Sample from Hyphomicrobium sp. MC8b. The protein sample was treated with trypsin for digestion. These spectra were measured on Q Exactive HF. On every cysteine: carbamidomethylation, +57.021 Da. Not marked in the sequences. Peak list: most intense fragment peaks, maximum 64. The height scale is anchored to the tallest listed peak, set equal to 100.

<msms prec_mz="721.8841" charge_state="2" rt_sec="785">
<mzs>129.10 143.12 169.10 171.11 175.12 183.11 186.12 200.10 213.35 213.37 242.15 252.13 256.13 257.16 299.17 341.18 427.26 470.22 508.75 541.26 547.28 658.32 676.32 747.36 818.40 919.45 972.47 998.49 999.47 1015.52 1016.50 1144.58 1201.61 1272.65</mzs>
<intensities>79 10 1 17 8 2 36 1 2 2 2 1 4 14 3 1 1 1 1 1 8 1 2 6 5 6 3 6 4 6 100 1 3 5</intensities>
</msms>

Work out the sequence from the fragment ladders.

A precursor at m/z 721.8841 with charge 2+ means a neutral mass of 1441.754 Da.

Series: y; read from: C-terminus; start: water plus a proton (19.018):
y1 175.12: +156.10 = R
y(n) 547.28: +372.16 = tentatively W + W
y(n) 676.32: +129.04 = E
y(n) 747.36: +71.04 = A
y(n) 818.40: +71.04 = A
y(n) 919.45: +101.05 = T
y(n) 1016.50: +97.05 = P
y(n) 1144.58: +128.08 = K
y(n) 1201.61: +57.03 = G
y(n) 1272.65: +71.04 = A
MH+ minus the last y ion: 170.11 = a gap that fits A + V, or G + L/I (order open)

Start at 1.007 (a proton) and follow the b series from the N-terminus:
b2 171.11: +170.10 = a gap that fits A + V, or G + L/I (order open)
b3 242.15: +71.04 = A
b4 299.17: +57.02 = G
b5 427.26: +128.09 = K

That gives [gap 170.10]AGKPTAAE[gap 372.16]R; these steps do not settle the rest.

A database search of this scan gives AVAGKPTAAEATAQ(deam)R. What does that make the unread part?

170.10: AV, 170.106 by calculation
372.16: ATAQ(deam), 372.164 by calculation
Calculated mass 1441.753 Da; observed 1441.754 Da.

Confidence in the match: highly likely, 95%
Peak assignments: y10 (1016.50), int. GK (186.12), b2 (171.11), int. AGK (257.16), a2 (143.12), y5 (547.28), y1 (175.12), y9 (919.45), y10-18 (998.49), y7 (747.36), y8 (818.40), y13 (1272.65), y10-17 (999.47), b4 (299.17), y12 (1201.61), b3 (242.15), y6 (676.32), int. PTAAE (470.22), int. PTAA (341.18), int. PTAAEA (541.26), b5 (427.26), y6-18 (658.32), y11 (1144.58)